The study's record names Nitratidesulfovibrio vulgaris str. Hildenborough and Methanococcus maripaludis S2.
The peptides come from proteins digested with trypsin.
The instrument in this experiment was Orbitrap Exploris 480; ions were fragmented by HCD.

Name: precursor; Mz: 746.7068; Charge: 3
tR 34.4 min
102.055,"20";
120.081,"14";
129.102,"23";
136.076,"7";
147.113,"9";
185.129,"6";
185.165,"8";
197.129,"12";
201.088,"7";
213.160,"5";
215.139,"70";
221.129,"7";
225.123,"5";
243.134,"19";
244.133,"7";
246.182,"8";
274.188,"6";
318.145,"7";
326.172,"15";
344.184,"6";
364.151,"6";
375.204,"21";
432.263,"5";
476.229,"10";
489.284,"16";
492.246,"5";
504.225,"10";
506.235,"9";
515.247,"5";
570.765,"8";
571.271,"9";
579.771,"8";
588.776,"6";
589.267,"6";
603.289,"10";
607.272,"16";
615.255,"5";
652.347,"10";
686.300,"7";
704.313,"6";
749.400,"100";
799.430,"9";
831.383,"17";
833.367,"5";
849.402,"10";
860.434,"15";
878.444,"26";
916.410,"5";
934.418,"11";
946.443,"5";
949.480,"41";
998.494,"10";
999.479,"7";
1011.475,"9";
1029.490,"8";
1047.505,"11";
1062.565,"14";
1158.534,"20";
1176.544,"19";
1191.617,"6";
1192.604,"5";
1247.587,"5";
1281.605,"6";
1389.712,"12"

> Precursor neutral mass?
2237.099 Da, i.e. (m/z − 1.00728) × 3.

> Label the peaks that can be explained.
147.113: y1 +K, 246.182: y2 +V, 432.263: y3 +W, 489.284: y4 +G, 652.347: y5 +Y, 749.400: y6 +P, 375.204: y6²⁺, 878.444: y7 +E, 949.480: y8 +A, 1062.565: y9 +L, 1191.617: y10 +E, 1389.712: y12 +PT, 998.494: y17²⁺, 243.134: b2 +EI, 344.184: b3 +T, 849.402: b7, 1047.505: b9 +PT, 1176.544: b10 +E, 588.776: b10²⁺, 129.102: y1-H2O, 860.434: y7-H2O, 225.123: b2-H2O, 326.172: b3-H2O, 831.383: b7-H2O, 1029.490: b9-H2O, 515.247: b9-H2O²⁺, 1158.534: b10-H2O, 579.771: b10-H2O²⁺, 102.055: a1, 215.139: a2, 185.129: int(LA), 201.088: int(AE), 318.145: int(PYG), 364.151: int(TFD), 492.246: int(TFDK), 504.225: int(PYGW), 120.081: imm F, 136.076: imm Y

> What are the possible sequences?
EITFDKDPTELAEPYGWVK (near certain)

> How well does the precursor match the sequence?
With a calculated m/z of 746.7037, the error comes to +4.2 ppm.

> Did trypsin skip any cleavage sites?
1, C-terminal to K6.

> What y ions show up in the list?
y1, y2, y3, y4, y5, y6, y7, y8, y9, y10, y12 and y17.